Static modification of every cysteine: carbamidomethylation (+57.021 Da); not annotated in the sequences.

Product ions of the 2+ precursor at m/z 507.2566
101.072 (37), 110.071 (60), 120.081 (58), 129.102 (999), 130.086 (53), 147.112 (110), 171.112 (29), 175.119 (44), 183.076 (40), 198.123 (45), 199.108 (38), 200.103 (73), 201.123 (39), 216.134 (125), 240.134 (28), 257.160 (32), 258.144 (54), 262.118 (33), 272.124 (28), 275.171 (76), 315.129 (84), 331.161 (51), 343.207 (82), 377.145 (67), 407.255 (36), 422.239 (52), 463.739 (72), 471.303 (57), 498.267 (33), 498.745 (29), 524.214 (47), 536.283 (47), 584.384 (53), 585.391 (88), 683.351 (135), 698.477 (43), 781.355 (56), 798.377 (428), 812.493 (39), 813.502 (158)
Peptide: SKDFNFQK (0.99)
Modifications: none
Chemical formula: C46H68N12O14
Calculated mass: 1012.4978 Da
Mass error: +0.8 ppm
Intensity explained: 71%
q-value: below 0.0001
Order not shown by the fragments: none
Identified fragments: 101.072 [imm(Q)] | 120.081 [imm(F)] | 129.102 [y1-H2O] | 130.086 [y1-NH3] | 147.112 [y1] | 198.123 [b2-H2O] | 199.108 [b2-NH3] | 216.134 [b2] | 257.160 [y2-H2O] | 258.144 [y2-NH3] | 275.171 [y2] | 331.161 [b3] | 377.145 [int. DFN] | 422.239 [y3] | 463.739 [y7^2] | 498.745 [prec-NH3^2] | 524.214 [int. DFNF] | 536.283 [y4] | 683.351 [y5] | 781.355 [y6-NH3] | 798.377 [y6]
Likely also present: AQDILKPAR/2 at m/z 506.30, with 175.119 [y1] | 200.103 [b2] | 315.129 [b3] | 343.207 [y3] | 471.303 [y4] | 584.384 [y5] | 812.493 [y7]

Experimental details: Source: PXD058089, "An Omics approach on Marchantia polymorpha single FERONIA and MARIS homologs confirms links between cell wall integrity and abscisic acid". Taxon: Marchantia polymorpha. Recorded for this sample: run type: fraction series; material: thallus with rhizoids; pooled conditions: Tak-1, Tak-2, Mpfer-1, Mpmri-1; extract: strong cation exchange fractionation; fraction: SCX fraction 8. The peptides result from digestion with trypsin. Measured on Q Exactive Plus (HCD).